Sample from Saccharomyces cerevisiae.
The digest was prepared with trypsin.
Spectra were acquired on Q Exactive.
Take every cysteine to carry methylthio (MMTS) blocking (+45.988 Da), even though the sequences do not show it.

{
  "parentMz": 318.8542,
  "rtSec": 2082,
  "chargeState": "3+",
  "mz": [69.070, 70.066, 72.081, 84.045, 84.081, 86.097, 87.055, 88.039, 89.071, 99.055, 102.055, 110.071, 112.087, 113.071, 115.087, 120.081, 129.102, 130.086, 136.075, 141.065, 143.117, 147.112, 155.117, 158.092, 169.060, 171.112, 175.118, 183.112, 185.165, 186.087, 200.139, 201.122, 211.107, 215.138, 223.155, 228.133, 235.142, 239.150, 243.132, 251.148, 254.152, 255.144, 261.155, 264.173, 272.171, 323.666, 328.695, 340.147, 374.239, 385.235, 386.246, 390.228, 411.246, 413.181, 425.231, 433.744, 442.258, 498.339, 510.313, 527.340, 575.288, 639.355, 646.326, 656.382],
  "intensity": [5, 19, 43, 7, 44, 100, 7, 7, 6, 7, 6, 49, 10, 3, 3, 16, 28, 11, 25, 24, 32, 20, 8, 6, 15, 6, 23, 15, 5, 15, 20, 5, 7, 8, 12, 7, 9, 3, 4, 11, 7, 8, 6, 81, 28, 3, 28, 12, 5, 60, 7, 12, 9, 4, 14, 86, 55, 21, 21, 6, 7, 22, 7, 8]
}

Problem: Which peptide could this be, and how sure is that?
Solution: ANIEVRPR - near certain

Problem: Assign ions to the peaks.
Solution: 70.066 [immonium P]; 72.081 [immonium V]; 84.045 [immonium E-H2O]; 86.097 [immonium L/I]; 87.055 [immonium N]; 102.055 [immonium E]; 112.087 [immonium R-NH3]; 158.092 [a2]; 169.060 [b2-NH3]; 175.118 [y1]; 186.087 [b2]; 200.139 [int NI-CO]; 215.138 [int IE-CO]; 228.133 [int NI]; 243.132 [int IE]; 255.144 [y2-NH3]; 264.173 [y4 2+]; 272.171 [y2]; 328.695 [y5 2+]; 385.235 [y6 2+]; 411.246 [y3-NH3]; 433.744 [y7-NH3 2+]; 442.258 [y7 2+]; 510.313 [y4-NH3]; 527.340 [y4]; 639.355 [y5-NH3]; 656.382 [y5]